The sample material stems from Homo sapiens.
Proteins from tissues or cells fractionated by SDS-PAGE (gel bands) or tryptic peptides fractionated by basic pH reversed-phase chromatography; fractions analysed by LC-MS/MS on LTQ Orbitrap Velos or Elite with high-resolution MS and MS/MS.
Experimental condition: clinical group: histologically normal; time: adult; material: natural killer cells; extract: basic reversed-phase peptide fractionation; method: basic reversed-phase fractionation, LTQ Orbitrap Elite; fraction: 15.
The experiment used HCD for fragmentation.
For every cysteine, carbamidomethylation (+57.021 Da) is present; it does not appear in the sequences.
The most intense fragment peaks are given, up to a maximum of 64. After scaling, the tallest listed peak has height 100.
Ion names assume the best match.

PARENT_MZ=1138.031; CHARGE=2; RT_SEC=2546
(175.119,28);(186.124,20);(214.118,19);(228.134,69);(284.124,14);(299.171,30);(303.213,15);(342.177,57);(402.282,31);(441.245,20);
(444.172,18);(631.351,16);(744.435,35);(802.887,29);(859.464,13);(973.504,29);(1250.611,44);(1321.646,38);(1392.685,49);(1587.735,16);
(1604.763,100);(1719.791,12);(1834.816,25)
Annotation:
175.119	y1
186.124	NV-CO internal
214.118	NV internal
228.134	b2
284.124	PDA internal
303.213	y2
342.177	b3
402.282	y3
441.245	b4
444.172	NVDD internal
631.351	y5
744.435	y6
802.887	y14++
859.464	y7
973.504	y8
1250.611	y10
1321.646	y11
1392.685	y12
1587.735	y14-NH3
1604.763	y14
1719.791	y15
1834.816	y16
Candidate: [Carbamyl]-AINVDDPDAANYNDINDVKR (prob. 99%)
Modified residues: carbamylation on the N-terminus
Formula: C94H147N29O37
Theoretical neutral mass: 2274.0513 Da
Bonds covered: 15 of 19
Protein's organism: Homo sapiens
Neutral mass: 2274.047 Da
Residues the ladder does not order: A1-I2, P7-D8, N11-Y12, N16-D17